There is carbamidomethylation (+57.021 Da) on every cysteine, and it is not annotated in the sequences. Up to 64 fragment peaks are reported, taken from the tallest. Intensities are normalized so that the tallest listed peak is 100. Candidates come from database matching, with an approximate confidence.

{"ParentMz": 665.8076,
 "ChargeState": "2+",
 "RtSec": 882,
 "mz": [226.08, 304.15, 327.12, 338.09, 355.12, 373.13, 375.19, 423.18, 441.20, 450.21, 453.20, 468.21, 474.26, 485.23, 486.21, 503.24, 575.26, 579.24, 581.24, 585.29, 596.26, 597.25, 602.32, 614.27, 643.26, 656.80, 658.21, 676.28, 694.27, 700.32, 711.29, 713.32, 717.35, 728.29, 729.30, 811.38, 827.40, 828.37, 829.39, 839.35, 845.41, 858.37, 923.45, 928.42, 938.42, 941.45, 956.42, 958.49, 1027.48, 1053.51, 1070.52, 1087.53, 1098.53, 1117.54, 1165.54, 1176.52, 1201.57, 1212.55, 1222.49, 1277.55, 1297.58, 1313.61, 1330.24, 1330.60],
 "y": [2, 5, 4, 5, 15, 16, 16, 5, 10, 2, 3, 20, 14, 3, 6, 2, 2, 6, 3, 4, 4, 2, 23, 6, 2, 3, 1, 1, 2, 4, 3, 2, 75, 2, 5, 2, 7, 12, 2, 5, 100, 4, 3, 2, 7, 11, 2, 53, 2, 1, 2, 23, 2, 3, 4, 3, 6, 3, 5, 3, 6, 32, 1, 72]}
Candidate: ENELQDQVAER, 99%
Formula: C53H87N17O23 | Error: -11.6 ppm | Matched intensity: 69% | Cleavages seen: 9 of 10 | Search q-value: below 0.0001 | Source protein: Kinesin-like protein (PDIGIT_LOCUS3882, A0A9W4U9I1) | Position in protein: 449-459 | Order not fixed by the main ion series: E10-R11
Fragment matches:
226.08	b2-18
304.15	y2
355.12	b3-18
373.13	b3
375.19	y3
468.21	b4-18
474.26	y4
485.23	int. NELQ
486.21	b4
585.29	y5-17
596.26	b5-18
597.25	b5-17
602.32	y5
614.27	b5
656.80	precursor-18^2+
700.32	y6-17
711.29	b6-18
717.35	y6
729.30	b6
827.40	y7-18
828.37	y7-17
839.35	b7-18
845.41	y7
928.42	a8
938.42	b8-18
941.45	y8-17
956.42	b8
958.49	y8
1027.48	b9
1087.53	y9
1201.57	y10

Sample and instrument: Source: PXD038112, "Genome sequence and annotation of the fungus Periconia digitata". The sample originates from Periconia digitata. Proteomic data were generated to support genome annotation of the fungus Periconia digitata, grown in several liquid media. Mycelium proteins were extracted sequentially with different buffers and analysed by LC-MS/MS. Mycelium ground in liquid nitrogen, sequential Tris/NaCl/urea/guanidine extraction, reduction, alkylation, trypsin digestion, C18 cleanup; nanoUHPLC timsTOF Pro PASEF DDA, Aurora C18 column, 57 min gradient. Conditions of this sample: strain: Y3 (CNCM I-4278); material: mycelium. The protein sample was treated with trypsin for digestion. What were the spectra measured on? timsTOF Pro.